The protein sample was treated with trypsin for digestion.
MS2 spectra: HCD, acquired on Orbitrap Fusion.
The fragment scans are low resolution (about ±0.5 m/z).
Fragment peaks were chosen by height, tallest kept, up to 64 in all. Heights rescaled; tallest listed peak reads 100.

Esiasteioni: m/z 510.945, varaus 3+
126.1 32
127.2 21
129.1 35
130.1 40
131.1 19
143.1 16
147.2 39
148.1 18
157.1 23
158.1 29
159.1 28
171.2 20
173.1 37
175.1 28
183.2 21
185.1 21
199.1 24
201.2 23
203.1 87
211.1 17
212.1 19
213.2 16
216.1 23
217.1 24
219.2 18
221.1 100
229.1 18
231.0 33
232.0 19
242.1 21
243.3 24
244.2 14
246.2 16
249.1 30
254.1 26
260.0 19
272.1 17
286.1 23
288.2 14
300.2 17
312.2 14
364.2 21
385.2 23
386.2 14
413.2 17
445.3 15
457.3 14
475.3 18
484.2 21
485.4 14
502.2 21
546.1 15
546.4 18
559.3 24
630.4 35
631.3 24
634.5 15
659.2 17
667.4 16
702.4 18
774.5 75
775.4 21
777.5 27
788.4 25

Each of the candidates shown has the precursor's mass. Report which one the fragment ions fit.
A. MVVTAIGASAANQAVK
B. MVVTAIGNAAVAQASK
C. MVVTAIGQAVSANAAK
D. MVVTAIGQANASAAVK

Chosen: A (MVVTAIGASAANQAVK). Series b and y, matched ions: 9 for A, 4 for B, 3 for C and 7 for D.

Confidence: 0.99
Peak assignments:
- y1, 147.2
- y2, 246.2
- y4, 445.3
- y5, 559.3
- y6, 630.4
- y8, 788.4
- b2, 231.0
- b5, 502.2
- y1-18, 129.1
- b3-18, 312.2
- b4-18, 413.2
- b5-18, 484.2
- a2, 203.1